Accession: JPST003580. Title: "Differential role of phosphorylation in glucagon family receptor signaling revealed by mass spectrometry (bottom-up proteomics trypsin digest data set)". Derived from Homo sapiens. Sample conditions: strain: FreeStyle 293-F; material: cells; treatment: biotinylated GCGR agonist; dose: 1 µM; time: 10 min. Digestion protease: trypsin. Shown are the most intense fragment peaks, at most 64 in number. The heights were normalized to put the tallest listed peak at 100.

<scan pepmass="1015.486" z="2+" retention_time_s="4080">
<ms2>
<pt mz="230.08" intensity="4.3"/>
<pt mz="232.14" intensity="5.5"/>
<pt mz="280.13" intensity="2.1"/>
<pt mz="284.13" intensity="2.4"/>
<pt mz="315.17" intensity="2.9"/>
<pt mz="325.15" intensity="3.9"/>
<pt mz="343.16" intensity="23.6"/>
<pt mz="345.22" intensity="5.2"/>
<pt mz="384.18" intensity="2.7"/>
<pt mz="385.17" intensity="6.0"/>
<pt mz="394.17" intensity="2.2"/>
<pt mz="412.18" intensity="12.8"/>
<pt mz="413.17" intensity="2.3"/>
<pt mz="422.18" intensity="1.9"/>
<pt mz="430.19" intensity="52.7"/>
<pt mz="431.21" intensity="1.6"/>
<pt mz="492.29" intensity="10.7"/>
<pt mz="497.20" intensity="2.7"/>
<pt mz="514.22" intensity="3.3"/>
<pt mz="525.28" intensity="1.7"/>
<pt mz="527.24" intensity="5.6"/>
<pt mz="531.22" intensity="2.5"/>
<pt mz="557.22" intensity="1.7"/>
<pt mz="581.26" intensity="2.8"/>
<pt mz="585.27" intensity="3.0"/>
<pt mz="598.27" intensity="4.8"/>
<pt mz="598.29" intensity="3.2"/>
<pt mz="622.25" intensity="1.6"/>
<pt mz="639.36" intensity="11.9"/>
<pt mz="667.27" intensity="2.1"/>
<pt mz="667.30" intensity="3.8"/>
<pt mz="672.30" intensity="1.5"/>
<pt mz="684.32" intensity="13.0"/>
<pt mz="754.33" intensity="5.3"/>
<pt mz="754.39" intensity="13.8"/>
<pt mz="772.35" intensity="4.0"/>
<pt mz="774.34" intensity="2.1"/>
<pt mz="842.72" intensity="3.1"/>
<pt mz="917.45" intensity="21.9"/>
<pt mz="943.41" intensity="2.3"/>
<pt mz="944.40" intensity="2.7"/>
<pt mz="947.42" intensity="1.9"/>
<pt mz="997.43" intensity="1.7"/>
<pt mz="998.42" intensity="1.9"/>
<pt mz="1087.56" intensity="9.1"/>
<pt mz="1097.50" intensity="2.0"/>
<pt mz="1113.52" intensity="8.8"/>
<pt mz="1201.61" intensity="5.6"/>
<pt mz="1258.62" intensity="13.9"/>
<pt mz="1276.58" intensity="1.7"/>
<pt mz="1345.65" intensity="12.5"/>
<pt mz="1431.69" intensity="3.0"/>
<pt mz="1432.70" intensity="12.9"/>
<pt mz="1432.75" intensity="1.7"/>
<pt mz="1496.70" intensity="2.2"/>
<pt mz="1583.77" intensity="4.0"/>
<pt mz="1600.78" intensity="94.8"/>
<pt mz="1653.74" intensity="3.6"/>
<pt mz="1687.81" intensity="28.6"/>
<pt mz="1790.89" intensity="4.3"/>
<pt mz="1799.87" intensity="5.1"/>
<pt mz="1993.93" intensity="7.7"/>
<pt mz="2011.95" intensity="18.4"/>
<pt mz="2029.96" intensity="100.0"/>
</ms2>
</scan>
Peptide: NDLSPASSGNAVYDFFIGR
Estimated confidence: 99%
PTMs: none | Formula: C90H132N24O30 | Monoisotopic mass: 2028.9541 Da | Cleavages seen: 15 of 18
Fragment assignments: b_2+ at 230.08, y_2+ at 232.14, a_3+ at 315.17, b_3-H2O+ at 325.15, b_3+ at 343.16, y_3+ at 345.22, b_4-H2O+ at 412.18, b_4-NH3+ at 413.17, b_4+ at 430.19, y_4+ at 492.29, internal-PASSGN at 514.22, b_5+ at 527.24, b_6-NH3+ at 581.26, b_6+ at 598.29, y_5+ at 639.36, b_7-H2O+ at 667.30, b_8-H2O+ at 754.33, y_6+ at 754.39, b_8+ at 772.35, y_7+ at 917.45, b_10+ at 943.41, b_11-NH3+ at 997.43, y_9+ at 1087.56, b_12+ at 1113.52, y_10+ at 1201.61, y_11+ at 1258.62, b_13+ at 1276.58, y_12+ at 1345.65, y_13+ at 1432.70, y_15+ at 1600.78, y_16+ at 1687.81, p+ at 2029.96